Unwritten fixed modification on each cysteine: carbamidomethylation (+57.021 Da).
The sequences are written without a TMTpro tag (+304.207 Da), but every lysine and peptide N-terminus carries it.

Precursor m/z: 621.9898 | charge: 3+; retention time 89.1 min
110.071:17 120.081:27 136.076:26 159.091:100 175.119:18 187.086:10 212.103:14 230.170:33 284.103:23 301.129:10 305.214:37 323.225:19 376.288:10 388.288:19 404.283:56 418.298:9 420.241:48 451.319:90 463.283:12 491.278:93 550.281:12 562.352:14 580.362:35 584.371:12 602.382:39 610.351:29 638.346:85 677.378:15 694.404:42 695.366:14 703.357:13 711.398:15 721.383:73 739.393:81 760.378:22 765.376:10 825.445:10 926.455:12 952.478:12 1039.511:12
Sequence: DAFTWNMNEK - confident, 99%
Modifications: only the fixed ones; Chemical formula: C71[13C]14H128N16[15N]4O24S; Calculated mass: 1862.9482 Da; Precursor error: -0.3 ppm; Share of listed intensity explained: 67%; Bonds covered: 8 of 9; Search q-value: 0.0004; Organism: Mus musculus; Order not fixed by the main ion series: W5-N6
Matched peaks: 451.32 y1, 580.36 y2, 694.40 y3, 825.45 y4, 420.24 b1, 491.28 b2, 638.35 b3, 739.39 b4, 1039.51 b6, 562.35 y2-H2O, 677.38 y3-NH3, 721.38 b4-H2O, 463.28 a2, 610.35 a3, 711.40 a4, 301.13 int. WN, 120.08 F immonium, 159.09 W immonium, 305.21 cleaved tag

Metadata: Taxon: Mus musculus. Sample conditions: material: chondrocytes; extract: total protein (unenriched); fraction: 07. The digestion used trypsin. MS instrument: Orbitrap Fusion Lumos.